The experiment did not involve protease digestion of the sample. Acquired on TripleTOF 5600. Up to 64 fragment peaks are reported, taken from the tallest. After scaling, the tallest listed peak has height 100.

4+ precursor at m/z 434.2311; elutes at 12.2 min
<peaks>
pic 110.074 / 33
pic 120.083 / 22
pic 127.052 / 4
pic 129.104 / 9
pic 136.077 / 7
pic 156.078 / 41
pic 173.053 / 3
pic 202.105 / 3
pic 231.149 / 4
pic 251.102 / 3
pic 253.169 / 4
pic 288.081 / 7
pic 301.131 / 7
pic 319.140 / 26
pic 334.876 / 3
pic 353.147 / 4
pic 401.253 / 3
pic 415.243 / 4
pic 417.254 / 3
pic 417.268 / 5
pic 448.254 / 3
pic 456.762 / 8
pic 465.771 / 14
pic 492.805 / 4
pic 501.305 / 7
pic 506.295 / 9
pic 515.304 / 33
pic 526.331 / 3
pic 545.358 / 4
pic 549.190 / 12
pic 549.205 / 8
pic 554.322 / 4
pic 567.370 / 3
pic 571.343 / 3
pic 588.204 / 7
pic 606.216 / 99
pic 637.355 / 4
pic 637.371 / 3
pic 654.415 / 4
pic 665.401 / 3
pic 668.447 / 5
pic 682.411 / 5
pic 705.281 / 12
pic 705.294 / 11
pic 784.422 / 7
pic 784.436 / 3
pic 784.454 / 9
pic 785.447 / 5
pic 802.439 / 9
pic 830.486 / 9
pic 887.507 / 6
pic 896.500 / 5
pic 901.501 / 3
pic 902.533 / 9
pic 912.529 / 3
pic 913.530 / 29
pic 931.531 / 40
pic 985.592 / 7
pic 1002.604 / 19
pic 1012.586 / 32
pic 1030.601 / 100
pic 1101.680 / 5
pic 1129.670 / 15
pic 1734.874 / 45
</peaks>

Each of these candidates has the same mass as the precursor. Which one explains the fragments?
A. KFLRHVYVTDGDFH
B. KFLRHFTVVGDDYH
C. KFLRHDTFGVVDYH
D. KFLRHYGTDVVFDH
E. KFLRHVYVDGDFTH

B, KFLRHFTVVGDDYH. A count of matched b and y ions gives 3 for A, 11 for B, 4 for C, 3 for D and 3 for E.

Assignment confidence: 0.90
Fragment matches: imm(H) 110.074, imm(F) 120.083, imm(Y) 136.077, y1 156.078, GDD internal 288.081, y2-H2O 301.131, y2 319.140, y6 2+ 353.147, b6 2+ 415.243, b7-H2O 2+ 456.762, b7 2+ 465.771, b8-H2O 2+ 506.295, b8 2+ 515.304, b4 545.358, y4 549.190, FLRH internal 554.322, y5-H2O 588.204, y5 606.216, b5-NH3 665.401, b5 682.411, y6 705.281, b7-H2O 912.529, b8-NH3 1012.586